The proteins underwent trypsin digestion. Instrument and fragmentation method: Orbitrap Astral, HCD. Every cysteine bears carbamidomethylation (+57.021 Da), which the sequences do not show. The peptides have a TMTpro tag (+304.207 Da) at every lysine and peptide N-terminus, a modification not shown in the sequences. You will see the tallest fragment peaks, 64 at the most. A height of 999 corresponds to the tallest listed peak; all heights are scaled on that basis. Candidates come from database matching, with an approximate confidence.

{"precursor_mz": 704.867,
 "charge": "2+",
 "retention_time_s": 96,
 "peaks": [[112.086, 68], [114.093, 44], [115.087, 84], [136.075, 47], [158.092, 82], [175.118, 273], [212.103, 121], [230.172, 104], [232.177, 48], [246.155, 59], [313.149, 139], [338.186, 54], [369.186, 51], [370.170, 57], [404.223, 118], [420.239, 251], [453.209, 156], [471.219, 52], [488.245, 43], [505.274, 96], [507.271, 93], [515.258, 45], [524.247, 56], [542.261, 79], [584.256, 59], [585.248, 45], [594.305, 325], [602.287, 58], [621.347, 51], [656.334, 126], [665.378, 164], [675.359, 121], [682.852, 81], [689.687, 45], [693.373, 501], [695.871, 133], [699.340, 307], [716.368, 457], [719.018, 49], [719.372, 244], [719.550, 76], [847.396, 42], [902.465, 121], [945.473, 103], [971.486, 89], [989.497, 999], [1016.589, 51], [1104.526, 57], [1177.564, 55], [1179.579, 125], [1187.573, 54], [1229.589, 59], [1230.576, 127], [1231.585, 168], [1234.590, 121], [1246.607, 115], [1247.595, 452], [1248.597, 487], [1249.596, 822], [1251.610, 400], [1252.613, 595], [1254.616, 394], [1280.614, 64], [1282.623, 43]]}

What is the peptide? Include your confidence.
#1 DSSVPNTGTAR	firm, 99%

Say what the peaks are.
ion	m/z
R-NH3 immonium	112.086
y1-NH3	158.092
y1	175.118
y2	246.155
internal PNT	313.149
internal PNTG	370.170
y4	404.223
b1	420.239
internal PNTGT	471.219
y5-NH3	488.245
y5	505.274
b2	507.271
b3	594.305
y6-NH3	602.287
a4	665.378
b4-H2O	675.359
b4	693.373
y7-NH3	699.340
y7	716.368
y9	902.465
y10-H2O	971.486
y10	989.497